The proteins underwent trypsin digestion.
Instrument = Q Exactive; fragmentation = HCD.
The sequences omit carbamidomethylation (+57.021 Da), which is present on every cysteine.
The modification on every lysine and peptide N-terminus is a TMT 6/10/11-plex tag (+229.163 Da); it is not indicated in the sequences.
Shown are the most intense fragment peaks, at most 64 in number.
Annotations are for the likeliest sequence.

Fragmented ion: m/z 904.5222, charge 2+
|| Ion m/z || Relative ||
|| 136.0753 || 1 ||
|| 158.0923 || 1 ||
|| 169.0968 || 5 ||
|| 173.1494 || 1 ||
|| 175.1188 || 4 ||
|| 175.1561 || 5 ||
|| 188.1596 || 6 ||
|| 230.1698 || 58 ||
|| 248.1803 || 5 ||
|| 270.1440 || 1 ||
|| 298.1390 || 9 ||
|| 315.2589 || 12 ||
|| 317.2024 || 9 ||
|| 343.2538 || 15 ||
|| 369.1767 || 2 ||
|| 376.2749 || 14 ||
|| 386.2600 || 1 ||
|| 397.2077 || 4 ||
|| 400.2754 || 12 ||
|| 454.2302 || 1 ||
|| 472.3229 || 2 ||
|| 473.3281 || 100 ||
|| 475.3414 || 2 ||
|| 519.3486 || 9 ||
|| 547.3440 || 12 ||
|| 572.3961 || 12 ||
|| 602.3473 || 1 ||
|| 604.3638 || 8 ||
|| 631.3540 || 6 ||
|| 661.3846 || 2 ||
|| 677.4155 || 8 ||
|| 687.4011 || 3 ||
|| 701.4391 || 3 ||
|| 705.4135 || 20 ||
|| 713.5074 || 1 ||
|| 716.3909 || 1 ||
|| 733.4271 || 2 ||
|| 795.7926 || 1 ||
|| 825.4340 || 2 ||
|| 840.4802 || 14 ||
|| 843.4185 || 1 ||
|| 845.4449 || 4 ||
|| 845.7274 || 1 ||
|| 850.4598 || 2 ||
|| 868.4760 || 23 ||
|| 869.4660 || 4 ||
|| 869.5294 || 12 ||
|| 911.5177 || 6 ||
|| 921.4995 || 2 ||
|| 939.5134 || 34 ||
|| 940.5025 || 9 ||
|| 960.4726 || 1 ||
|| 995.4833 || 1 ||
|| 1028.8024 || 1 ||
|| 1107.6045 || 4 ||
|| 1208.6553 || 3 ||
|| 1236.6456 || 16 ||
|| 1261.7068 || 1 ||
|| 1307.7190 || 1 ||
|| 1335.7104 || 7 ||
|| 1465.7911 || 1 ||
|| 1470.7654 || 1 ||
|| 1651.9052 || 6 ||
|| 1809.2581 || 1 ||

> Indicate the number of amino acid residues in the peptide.
13 residues long.

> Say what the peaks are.
376.27 -> y1 | 473.33 -> y2 | 572.40 -> y3 | 701.44 -> y4 | 869.53 -> y6 | 1261.71 -> y10 | 631.35 -> y10++ | 1465.79 -> y12 | 343.25 -> b1 | 400.28 -> b2 | 547.34 -> b3 | 604.36 -> b4 | 705.41 -> b5 | 868.48 -> b6 | 939.51 -> b7 | 1107.60 -> b9 | 1236.65 -> b10 | 1335.71 -> b11 | 687.40 -> b5-H2O | 850.46 -> b6-H2O | 921.50 -> b7-H2O | 315.26 -> a1 | 519.35 -> a3 | 677.42 -> a5 | 840.48 -> a6 | 911.52 -> a7 | 1208.66 -> a10 | 1307.72 -> a11 | 169.10 -> internal-AP | 298.14 -> internal-PAE | 369.18 -> internal-APAE | 397.21 -> internal-PAEV | 136.08 -> imm Y | 230.17 -> tag ion

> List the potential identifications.
- LGFGTYAPAEVPK	99%

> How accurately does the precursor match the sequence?
m/z calculated: 904.5216. Resulting error: +0.7 ppm.

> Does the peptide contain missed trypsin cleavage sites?
Zero missed sites.

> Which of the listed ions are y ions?
y1, y2, y3, y4, y6, y10 and y12.

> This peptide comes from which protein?
Aldo-keto reductase family 1 member C1 (AKR1C1, Q04828), residues 19 to 31 (not unique: other genes encoding it, 1).